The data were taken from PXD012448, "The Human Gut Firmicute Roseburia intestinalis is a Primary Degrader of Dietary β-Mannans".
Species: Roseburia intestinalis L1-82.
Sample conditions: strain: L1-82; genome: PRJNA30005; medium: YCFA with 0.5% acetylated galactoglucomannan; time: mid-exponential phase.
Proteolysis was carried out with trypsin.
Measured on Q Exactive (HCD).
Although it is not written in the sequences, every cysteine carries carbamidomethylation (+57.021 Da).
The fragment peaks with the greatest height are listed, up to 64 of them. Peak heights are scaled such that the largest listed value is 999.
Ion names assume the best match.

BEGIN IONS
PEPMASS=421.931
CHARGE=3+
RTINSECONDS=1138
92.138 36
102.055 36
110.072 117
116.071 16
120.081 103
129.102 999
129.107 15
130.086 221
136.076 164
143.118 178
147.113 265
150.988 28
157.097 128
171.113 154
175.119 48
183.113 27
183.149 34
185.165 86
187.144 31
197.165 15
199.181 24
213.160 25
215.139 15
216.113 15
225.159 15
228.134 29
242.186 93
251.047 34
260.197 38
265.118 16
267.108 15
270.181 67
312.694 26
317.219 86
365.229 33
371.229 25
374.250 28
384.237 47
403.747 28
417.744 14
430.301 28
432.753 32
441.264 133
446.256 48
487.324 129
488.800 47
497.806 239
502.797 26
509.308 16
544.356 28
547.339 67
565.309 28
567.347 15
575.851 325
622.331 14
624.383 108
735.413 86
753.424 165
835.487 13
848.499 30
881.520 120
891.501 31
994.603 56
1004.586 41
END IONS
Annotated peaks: y1 at 147.113, y2 at 260.197, y3 at 317.219, y4 at 430.301, y5 at 487.324, y6 at 624.383, y6^2 at 312.694, y7 at 753.424, y8 at 881.520, y8^2 at 441.264, y9 at 994.603, y9^2 at 497.806, y10^2 at 547.339, y10^3 at 365.229, y11^2 at 575.851, y11^3 at 384.237, b2 at 171.113, b3 at 270.181, b8^2 at 417.744, b10 at 1004.586, b10^2 at 502.797, y1-H2O at 129.102, y1-NH3 at 130.086, y7-H2O at 735.413, y8-NH3^2 at 432.753, y9-H2O^2 at 488.800, a2 at 143.118, a3 at 242.186, GV internal at 157.097, VL-CO internal at 185.165, VL internal at 213.160, GLG internal at 228.134, EH internal at 267.108, LKE internal at 371.229, imm. E at 102.055, imm. H at 110.072
Top hit: LGVLKEHGLGLK - almost certain
Formula: C58H102N16O15
Intensity explained: 82%
Bond coverage: 11 of 11
Observed mass: 1262.771 Da
Order not shown by the fragments: none